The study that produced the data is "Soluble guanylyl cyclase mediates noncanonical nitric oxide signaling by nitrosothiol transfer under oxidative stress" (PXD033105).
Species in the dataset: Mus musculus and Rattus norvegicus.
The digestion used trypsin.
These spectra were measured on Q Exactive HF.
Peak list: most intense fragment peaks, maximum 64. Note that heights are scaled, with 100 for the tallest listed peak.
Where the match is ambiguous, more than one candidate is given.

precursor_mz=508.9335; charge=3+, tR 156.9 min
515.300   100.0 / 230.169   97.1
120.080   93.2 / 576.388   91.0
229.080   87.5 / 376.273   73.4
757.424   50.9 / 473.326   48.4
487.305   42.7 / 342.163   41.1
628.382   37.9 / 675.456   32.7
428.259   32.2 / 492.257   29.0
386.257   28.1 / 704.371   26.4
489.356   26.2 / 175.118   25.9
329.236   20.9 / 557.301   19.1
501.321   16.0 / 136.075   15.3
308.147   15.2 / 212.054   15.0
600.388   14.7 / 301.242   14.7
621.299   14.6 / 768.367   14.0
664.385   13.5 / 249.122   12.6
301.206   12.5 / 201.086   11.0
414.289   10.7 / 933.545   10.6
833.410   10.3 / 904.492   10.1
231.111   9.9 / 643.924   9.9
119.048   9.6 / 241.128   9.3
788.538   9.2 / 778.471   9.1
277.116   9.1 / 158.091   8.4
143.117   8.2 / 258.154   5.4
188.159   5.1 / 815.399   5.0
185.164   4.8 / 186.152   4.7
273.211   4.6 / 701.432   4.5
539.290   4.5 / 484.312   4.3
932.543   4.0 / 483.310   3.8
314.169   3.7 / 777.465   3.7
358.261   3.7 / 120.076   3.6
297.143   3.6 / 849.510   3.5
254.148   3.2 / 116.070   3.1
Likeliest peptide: (tmt)-VGEIEFEGLM(ox)R (confidence 99%)
PTMs: a TMT 6/10/11-plex tag on the N-terminus and oxidation on M10
Explained intensity: 51%
Measured neutral mass: 1523.779 Da
Order not fixed by the main ion series: G8-M10
Matched peaks:
* 175.118 = y1
* 492.257 = y4
* 621.299 = y5
* 768.367 = y6
* 329.236 = b1
* 386.257 = b2
* 515.300 = b3
* 628.382 = b4
* 757.424 = b5
* 904.492 = b6
* 158.091 = y1-NH3
* 258.154 = y2-CH4SO
* 428.259 = y4-CH4SO
* 557.301 = y5-CH4SO
* 704.371 = y6-CH4SO
* 833.410 = y7-CH4SO
* 301.242 = a1
* 358.261 = a2
* 487.305 = a3
* 600.388 = a4
* 120.080 = immonium F
* 230.169 = cleaved tag